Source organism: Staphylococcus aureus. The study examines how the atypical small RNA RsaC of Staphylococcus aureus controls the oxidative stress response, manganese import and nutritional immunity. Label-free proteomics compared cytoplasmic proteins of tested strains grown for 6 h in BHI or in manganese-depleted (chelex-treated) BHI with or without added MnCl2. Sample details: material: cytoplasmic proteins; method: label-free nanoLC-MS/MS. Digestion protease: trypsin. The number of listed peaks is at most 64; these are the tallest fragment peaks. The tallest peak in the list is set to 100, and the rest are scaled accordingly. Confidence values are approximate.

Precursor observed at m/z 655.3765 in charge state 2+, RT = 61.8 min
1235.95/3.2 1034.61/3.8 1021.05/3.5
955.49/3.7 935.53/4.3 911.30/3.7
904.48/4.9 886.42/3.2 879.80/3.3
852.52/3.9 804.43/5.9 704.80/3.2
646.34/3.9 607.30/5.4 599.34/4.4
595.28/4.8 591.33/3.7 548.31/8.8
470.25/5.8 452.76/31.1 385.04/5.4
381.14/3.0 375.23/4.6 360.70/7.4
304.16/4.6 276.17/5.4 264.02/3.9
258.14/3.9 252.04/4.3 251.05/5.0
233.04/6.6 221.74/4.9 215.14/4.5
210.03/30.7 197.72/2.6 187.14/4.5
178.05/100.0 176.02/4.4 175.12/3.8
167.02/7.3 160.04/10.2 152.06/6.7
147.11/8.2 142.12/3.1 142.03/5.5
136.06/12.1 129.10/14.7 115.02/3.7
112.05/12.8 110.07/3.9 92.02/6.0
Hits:
1. LTDAGHKVIVEK (90%)
PTMs: none | Formula: C58H100N16O18 | Calculated mass: 1308.7402 Da | Precursor error: -1.3 ppm | Bond coverage: 6 of 11 | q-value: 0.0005 | Protein's organism: Staphylococcus aureus | Precursor neutral mass: 1308.738 Da
Annotation:
110.07 imm. H
129.10 y1-H2O
147.11 y1
187.14 a2
215.14 b2
258.14 y2-H2O
375.23 y3
548.31 y10++
595.28 b6
804.43 b8-H2O
852.52 y7
935.53 b9
1034.61 b10